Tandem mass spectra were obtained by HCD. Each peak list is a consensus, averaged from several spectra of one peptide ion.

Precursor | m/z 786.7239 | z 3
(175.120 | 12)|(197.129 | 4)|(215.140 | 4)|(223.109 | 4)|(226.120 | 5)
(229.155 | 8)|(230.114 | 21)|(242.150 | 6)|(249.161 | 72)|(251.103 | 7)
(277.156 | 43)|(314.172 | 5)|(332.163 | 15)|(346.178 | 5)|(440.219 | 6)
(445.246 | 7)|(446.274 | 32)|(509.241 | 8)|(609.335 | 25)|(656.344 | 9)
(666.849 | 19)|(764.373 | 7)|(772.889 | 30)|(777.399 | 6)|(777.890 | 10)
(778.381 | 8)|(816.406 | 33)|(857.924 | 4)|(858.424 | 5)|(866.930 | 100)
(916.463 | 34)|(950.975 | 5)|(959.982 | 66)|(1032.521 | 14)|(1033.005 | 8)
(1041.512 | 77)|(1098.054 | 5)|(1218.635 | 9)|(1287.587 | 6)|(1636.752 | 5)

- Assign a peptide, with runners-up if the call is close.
  YLYSVTSPDDSLRQATDSALR (99%)

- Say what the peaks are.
  y1 (175.120) | y4 (446.274) | y11^2+ (609.335) | y12^2+ (666.849) | y14^2+ (772.889) | y15^2+ (816.406) | y16^2+ (866.930) | y17^2+ (916.463) | y18^2+ (959.982) | y19^2+ (1041.512) | y20^2+ (1098.054) | b2 (277.156) | b3 (440.219) | y14-NH3^2+ (764.373) | y16-H2O^2+ (857.924) | y16-NH3^2+ (858.424) | y18-H2O^2+ (950.975) | y19-NH3^2+ (1033.005) | b4-H2O (509.241) | a2 (249.161) | internal YS-CO (223.109) | internal YS (251.103)

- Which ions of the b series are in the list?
  b2 and b3.

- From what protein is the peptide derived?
  Modulator of FtsH protease HflK (hflK, P0ABC7), residues 173 to 193.